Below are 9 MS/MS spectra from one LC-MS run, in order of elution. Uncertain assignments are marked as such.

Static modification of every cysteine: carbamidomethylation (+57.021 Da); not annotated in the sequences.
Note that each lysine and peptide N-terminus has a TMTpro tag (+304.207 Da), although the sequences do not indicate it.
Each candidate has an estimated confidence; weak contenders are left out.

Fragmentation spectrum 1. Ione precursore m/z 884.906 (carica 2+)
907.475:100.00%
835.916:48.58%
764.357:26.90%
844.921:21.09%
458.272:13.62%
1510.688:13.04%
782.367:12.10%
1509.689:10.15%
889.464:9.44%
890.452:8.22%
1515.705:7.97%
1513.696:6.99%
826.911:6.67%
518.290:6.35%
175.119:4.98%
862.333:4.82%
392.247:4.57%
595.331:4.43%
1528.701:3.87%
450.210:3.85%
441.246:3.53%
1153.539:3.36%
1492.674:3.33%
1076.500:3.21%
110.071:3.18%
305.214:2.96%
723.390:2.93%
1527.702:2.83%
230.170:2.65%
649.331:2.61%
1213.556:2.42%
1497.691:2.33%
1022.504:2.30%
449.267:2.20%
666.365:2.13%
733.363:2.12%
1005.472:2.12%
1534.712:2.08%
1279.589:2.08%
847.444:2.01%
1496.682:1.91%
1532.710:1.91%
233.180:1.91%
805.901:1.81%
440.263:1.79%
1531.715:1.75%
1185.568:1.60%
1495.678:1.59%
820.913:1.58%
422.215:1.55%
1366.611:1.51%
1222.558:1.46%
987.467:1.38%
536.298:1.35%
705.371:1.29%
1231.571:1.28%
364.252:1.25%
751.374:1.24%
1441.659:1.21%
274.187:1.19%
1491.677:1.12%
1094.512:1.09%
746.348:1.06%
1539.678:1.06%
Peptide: SGS[Phospho]MDPSGAHPSVR
ID confidence: confident, 99%
Bond coverage: 11 of 13 | Taxon: Homo sapiens | Stretches of unproven order: P6-S7, P11-S12
What each peak is:
ion	m/z
y1	175.119
y2	274.187
y4	458.272
y5	595.331
y6	666.365
y7	723.390
y9	907.475
y10	1022.504
y11	1153.539
b1	392.247
b2	449.267
b5	862.333
y4-H2O	440.263
y4-NH3	441.246
y9-H2O	889.464
y9-NH3	890.452
y12-H3PO4	1222.558
y13-H3PO4	1279.589
b3-H3PO4	518.290
b4-H3PO4	649.331
b5-H3PO4	764.357
b9-H3PO4	1076.500
b10-H3PO4	1213.556
a1	364.252
p-H3PO4++	835.916
internal-PSGAH	450.210
H immonium	110.071
whole tag	305.214

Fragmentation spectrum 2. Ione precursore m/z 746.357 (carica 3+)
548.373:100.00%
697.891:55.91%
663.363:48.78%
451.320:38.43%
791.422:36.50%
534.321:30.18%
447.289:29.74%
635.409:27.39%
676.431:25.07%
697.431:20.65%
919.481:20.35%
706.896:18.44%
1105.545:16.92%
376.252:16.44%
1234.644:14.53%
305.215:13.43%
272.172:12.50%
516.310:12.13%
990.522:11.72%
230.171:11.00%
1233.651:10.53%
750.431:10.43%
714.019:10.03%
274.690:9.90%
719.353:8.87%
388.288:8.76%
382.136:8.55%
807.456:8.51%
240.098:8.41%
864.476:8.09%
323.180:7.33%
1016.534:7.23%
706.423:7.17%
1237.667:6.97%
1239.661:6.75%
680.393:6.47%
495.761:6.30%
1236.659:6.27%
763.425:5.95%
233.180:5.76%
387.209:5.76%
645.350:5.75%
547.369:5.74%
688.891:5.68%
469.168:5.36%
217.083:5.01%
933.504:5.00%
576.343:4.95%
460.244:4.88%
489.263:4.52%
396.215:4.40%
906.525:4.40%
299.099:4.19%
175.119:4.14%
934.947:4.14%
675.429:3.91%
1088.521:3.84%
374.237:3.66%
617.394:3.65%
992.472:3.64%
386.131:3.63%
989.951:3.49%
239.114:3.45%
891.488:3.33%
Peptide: AASEQQADTS[Phospho]GGDSPK
ID confidence: fairly confident, 85%
Other contenders: AASEQQADT[Phospho]SGGDSPK (doubtful, 10%)
Same sequence; the site is what is uncertain.
Bond coverage: 14 of 15 | Taxon: Homo sapiens | Stretches of unproven order: T9-S10
What each peak is (best match):
ion	m/z
y1	451.320
y2	548.373
y2++	274.690
y3	635.409
y4	750.431
y5	807.456
y6	864.476
b1	376.252
b2	447.289
b3	534.321
b4	663.363
b5	791.422
b6	919.481
b7	990.522
b8	1105.545
y3-H2O	617.394
y7-H3PO4	933.504
b3-H2O	516.310
b4-H2O	645.350
b8-NH3	1088.521
a5	763.425
a6	891.488
internal-SE	217.083
whole tag	305.215

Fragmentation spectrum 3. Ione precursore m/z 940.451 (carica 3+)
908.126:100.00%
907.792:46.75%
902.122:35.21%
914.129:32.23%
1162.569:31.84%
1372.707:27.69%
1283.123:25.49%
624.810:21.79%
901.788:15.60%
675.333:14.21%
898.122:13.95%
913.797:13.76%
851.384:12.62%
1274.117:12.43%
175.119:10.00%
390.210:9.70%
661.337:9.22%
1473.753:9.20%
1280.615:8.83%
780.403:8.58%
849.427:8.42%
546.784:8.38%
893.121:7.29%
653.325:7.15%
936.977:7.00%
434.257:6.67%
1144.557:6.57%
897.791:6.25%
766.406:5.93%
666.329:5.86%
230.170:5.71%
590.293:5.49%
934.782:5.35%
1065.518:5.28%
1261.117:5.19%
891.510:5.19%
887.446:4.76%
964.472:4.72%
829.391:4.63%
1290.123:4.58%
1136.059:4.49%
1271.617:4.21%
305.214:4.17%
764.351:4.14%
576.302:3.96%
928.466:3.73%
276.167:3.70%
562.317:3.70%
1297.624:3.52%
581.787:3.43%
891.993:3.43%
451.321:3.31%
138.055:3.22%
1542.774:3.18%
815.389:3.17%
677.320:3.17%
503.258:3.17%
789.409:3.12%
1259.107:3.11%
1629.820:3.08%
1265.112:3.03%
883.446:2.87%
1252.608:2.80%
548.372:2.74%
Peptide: EQGTESRSS[Phospho]TPLPTISSSAENTR
ID confidence: leaning, 75%
Other contenders: EQGTESRS[Phospho]STPLPTISSSAENTR (doubtful, 20%)
Same sequence; the site is what is uncertain.
Taxon: Homo sapiens
What each peak is (best match):
ion	m/z
y1	175.119
y2	276.167
y3	390.210
y5	590.293
y6	677.320
y7	764.351
y8	851.384
y9	964.472
y10	1065.518
y11	1162.569
y11++	581.787
y13	1372.707
y14	1473.753
b1	434.257
b2	562.317
b5	849.427
b7++	546.784
b12++	829.391
y11-H2O	1144.557
y15-H3PO4	1542.774
y16-H3PO4	1629.820
y18-H3PO4++	936.977
b9-H3PO4++	624.810
b10-H3PO4++	675.333
b12-H3PO4++	780.403
b22-H3PO4++	1274.117
p-H3PO4+++	907.792
p-NH3+++	934.782
whole tag	305.214
p-H3PO4+++ 13C	908.126

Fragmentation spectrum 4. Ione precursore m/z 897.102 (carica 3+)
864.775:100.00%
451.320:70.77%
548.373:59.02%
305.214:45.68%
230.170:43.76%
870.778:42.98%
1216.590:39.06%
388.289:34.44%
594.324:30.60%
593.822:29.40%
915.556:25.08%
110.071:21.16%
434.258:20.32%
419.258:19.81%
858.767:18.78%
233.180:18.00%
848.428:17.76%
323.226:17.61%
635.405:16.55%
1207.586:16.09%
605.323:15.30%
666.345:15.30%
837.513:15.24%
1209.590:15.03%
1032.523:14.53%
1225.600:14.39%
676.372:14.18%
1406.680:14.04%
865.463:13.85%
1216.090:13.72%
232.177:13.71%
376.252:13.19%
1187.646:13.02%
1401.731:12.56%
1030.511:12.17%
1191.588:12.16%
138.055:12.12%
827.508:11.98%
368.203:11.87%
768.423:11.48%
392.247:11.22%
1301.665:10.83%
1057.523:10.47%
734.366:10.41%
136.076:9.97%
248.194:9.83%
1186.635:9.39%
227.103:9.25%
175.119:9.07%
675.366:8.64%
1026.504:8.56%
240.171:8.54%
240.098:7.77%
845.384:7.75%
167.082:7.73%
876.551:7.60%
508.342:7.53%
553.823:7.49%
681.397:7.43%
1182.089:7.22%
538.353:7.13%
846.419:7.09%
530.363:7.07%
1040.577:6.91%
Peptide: SSGS[Phospho]ETEQVVDFSDRETK
ID confidence: tentative, 50%
Other contenders: SS[Phospho]GSETEQVVDFSDRETK (tentative, 40%); SSGSET[Phospho]EQVVDFSDRETK (doubtful, 5%)
Same sequence; the site is what is uncertain.
Taxon: Homo sapiens
What each peak is (best match):
ion	m/z
y1	451.320
y4	837.513
y4++	419.258
y7	1186.635
y7++	593.822
y8	1301.665
b1	392.247
b4-H3PO4	605.323
b5-H3PO4	734.366
b9-H3PO4	1191.588
whole tag	305.214
y7++ 13C	594.324
y7 13C	1187.646

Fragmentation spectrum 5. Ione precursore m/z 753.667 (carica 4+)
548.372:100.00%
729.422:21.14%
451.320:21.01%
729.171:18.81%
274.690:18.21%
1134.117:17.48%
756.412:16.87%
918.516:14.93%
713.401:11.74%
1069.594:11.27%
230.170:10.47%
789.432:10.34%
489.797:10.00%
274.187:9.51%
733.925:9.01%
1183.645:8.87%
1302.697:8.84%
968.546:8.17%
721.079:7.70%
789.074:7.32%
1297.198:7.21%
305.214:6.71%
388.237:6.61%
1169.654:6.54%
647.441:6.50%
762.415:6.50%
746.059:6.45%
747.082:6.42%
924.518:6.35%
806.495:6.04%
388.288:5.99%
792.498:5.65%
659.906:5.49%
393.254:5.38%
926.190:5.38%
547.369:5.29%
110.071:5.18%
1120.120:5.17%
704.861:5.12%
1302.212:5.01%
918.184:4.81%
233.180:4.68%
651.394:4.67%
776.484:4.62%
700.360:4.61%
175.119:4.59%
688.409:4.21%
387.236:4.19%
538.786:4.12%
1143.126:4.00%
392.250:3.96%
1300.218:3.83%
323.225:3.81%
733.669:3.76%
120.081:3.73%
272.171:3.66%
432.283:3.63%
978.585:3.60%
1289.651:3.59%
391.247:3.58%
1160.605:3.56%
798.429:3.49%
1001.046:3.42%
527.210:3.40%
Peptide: KGS[Phospho]DALRPPVPQGEDEVPK
ID confidence: fairly confident, 90%
Bond coverage: 7 of 18 | Taxon: Homo sapiens | Stretches of unproven order: K1-D4, A5-R7, P8-V10, P11-D15
What each peak is:
ion	m/z
y1	451.320
y2	548.372
y2++	274.690
y3	647.441
y4	776.484
y9	1302.697
y12++	798.429
y15++	968.546
b4++	538.786
b15+++	746.059
b16+++	789.074
y12-H2O++	789.432
y14-NH3++	924.518
b3-H3PO4++	432.283
b4-H3PO4	978.585
b4-H3PO4++	489.797
b7-H3PO4++	659.906
b10-H3PO4++	806.495
b15-H3PO4++	1069.594
b16-H3PO4++	1134.117
b17-H3PO4++	1183.645
p-H3PO4++++	729.171
internal-PQGED	527.210
whole tag	305.214
p-H3PO4++++ 13C	729.422

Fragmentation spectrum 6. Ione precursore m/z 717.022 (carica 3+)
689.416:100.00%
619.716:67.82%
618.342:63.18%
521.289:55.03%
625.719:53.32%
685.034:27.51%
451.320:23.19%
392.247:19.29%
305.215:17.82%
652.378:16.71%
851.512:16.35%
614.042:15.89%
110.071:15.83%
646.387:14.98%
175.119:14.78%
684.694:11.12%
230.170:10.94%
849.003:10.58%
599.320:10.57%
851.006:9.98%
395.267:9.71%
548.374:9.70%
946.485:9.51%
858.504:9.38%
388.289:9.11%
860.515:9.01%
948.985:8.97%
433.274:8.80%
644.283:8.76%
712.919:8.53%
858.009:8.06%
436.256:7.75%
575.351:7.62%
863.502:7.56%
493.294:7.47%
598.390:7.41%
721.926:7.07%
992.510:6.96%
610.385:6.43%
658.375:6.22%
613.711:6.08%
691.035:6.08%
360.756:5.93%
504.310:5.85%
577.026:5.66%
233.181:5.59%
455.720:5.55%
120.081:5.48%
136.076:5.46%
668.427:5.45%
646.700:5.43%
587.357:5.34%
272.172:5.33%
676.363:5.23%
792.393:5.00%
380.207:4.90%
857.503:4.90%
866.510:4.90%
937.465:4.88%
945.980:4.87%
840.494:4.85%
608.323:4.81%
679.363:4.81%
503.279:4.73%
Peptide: RGS[Phospho]GDTSISIDTEASIR
ID confidence: tentative, 50%
Other contenders: RGSGDTSIS[Phospho]IDTEASIR (doubtful, 10%); RGSGDTS[Phospho]ISIDTEASIR (doubtful, 5%); RGSGDT[Phospho]SISIDTEASIR (doubtful, 5%)
Same sequence; the site is what is uncertain.
What each peak is (best match):
ion	m/z
y1	175.119
y6	676.363
b3-H3PO4	587.357
b5-H3PO4++	380.207
whole tag	305.215

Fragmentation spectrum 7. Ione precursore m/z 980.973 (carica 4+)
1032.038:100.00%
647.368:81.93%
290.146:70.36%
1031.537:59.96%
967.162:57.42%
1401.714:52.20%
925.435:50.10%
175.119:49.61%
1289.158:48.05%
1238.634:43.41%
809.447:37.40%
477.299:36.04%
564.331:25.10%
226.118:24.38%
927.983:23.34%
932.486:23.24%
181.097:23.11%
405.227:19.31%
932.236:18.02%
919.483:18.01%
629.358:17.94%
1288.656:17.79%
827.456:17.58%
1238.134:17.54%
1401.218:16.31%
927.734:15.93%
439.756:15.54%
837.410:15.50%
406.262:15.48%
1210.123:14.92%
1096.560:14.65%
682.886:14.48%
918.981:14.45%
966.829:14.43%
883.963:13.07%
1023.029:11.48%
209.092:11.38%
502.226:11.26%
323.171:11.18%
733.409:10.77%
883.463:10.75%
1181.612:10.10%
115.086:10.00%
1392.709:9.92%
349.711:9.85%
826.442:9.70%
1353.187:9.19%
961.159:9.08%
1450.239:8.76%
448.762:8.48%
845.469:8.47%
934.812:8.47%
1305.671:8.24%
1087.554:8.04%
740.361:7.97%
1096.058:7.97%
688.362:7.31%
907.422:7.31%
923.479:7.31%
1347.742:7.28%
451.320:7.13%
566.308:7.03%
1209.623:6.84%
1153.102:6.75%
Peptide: TAST[Phospho]PT[Phospho]PPQTGGGLEPQANGETPQVAVIVRPDDR
ID confidence: fairly confident, 95%
Bond coverage: 18 of 33 | Taxon: Homo sapiens | Stretches of unproven order: T4-T6, P8-Q9, G12-L14, P16-Q17, G20-E21, P23-R30, P31-D32
What each peak is:
ion	m/z
y1	175.119
y2	290.146
y4	502.226
y12++	682.886
y13++	733.409
y15++	826.442
y16++	883.463
y17++	918.981
y19++	1031.537
y20++	1096.058
y23++	1209.623
y24++	1238.134
y25++	1288.656
y27++	1401.218
y28+++	966.829
b1	406.262
b2	477.299
b3	564.331
y12-NH3	1347.742
y19-NH3++	1023.029
y20-NH3++	1087.554
y27-NH3++	1392.709
b4-H3PO4	647.368
b6-H3PO4	925.435
internal-PQ	226.118
internal-PPQ	323.171
y16++ 13C	883.963
y17++ 13C	919.483
y19++ 13C	1032.038
y20++ 13C	1096.560
y23++ 13C	1210.123
y24++ 13C	1238.634
y25++ 13C	1289.158
y27++ 13C	1401.714

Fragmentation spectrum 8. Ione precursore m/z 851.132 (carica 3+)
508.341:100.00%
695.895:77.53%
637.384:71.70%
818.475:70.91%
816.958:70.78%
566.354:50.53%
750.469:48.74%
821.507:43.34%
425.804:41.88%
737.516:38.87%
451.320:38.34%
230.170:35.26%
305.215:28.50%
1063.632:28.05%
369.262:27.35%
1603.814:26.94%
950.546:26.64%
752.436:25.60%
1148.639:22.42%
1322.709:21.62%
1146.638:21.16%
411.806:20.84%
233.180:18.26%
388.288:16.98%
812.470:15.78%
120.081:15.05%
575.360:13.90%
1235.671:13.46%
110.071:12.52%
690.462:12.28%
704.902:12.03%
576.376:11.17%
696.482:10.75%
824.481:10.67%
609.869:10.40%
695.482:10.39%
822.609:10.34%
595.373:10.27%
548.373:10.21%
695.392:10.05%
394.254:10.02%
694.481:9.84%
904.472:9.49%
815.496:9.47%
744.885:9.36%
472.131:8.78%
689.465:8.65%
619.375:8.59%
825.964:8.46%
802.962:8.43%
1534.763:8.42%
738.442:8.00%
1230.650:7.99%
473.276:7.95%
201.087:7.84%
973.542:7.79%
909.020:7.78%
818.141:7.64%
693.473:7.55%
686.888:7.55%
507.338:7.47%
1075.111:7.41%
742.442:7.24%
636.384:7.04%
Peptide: KLPS[Phospho]DSGDLEALEGK
ID confidence: fairly confident, 85%
Other contenders: KLPSDS[Phospho]GDLEALEGK (doubtful, 15%)
Same sequence; the site is what is uncertain.
Bond coverage: 11 of 14 | Taxon: Homo sapiens | Stretches of unproven order: P3-D5, G7-D8
What each peak is (best match):
ion	m/z
y1	451.320
y2	508.341
y3	637.384
y4	750.469
y5	821.507
y6	950.546
y7	1063.632
y9	1235.671
y10	1322.709
b1	737.516
b1++	369.262
b2++	425.804
b8++	744.885
y3-H2O	619.375
y13-H3PO4	1603.814
b5-H3PO4++	566.354
b6-H3PO4++	609.869
b8-H3PO4++	695.895
b9-H3PO4++	752.436
b10-H3PO4++	816.958
b12-H3PO4++	909.020
b13-H3PO4++	973.542
a2	822.609
p-H3PO4+++	818.475
internal-EA	201.087
whole tag	305.215

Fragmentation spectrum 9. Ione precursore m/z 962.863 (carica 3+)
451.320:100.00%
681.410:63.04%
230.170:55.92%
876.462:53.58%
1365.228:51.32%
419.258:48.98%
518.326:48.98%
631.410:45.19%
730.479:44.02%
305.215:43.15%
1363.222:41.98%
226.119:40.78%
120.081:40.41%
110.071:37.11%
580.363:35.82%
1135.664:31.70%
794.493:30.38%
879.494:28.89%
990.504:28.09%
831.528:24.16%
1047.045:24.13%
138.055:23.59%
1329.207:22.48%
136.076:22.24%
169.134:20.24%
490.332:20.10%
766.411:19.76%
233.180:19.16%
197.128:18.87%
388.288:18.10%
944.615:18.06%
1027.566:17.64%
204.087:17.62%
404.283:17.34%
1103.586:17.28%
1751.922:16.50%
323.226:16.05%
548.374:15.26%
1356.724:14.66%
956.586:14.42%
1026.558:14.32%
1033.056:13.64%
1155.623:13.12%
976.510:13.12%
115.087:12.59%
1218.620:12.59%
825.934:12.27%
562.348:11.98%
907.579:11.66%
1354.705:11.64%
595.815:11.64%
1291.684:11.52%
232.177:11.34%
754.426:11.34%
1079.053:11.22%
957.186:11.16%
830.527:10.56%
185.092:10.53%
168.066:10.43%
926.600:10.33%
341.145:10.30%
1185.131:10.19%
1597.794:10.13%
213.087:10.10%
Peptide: NVLVTLYERDEDNNLLTEK
ID confidence: confident, 99%
Bond coverage: 14 of 18 | Taxon: Homo sapiens | Stretches of unproven order: Y7-E8, R9-D10, E11-D12
What each peak is:
ion	m/z
y1	451.320
y2	580.363
y3	681.410
y4	794.493
y5	907.579
y7	1135.664
y11++	825.934
y15++	1079.053
y17++	1185.131
b1	419.258
b2	518.326
b3	631.410
b4	730.479
b5	831.528
b6	944.615
b10++	754.426
b12	1751.922
b12++	876.462
b14++	990.504
b15++	1047.045
b16++	1103.586
y2-H2O	562.348
b6-H2O	926.600
a2	490.332
p-NH3+++	957.186
Y immonium	136.076
whole tag	305.215

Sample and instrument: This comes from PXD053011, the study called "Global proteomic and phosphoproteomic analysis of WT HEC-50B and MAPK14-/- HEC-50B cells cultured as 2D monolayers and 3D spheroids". The sample was prepared from Homo sapiens. Sample conditions: strain: HEC-50B; material: cells; time: 12 days culture; extract: phosphopeptides (Fe-NTA enrichment); mixed conditions: wild type and MAPK14 knockout, 2D monolayer and 3D spheroid; fraction: 4. enzyme=trypsin. The spectra come from Orbitrap Exploris 480, and fragmentation was by HCD.